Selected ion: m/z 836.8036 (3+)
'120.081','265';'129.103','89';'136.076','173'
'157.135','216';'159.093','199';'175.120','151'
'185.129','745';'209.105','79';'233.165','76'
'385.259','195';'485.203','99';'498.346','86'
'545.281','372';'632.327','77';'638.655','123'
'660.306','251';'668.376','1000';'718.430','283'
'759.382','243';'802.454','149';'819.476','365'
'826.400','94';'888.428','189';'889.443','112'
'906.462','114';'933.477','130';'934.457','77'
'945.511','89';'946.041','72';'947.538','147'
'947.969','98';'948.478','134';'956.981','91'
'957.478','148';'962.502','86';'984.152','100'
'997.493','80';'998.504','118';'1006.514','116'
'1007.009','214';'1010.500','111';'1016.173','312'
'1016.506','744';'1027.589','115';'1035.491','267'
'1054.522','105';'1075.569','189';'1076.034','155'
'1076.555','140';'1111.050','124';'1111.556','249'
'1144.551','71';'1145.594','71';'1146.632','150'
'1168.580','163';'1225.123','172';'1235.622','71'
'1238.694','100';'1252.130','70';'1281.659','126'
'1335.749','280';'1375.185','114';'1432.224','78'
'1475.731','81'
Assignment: FTGLTVLSSGPIPPNPAELLNSKR (prob. 90%)
Formula: C113H186N30O34
Precursor error: +5.7 ppm
Neutral mass: 2507.389 Da
Fragment ions:
- 120.081: Imm-F
- 175.120: y1
- 668.376: y12(2+)
- 819.476: b8
- 945.511: b10-H2O
- 1027.589: y9
- 1238.694: y11
- 1335.749: y12
Likely co-fragmented peptide: IAIPSNGELLDAHFGRAQAFTVFEVDGNQAR, 4+, precursor 836.68. Ions: b2 185.129, y5 545.281, y6 660.306, y7 759.382, y8 888.428, y9 1035.491

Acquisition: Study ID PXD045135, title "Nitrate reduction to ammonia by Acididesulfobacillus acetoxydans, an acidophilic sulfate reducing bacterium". Material from Acididesulfobacillus acetoxydans was analysed. Proteins were digested with trypsin. Spectra from Orbitrap Exploris 480, fragmentation method HCD.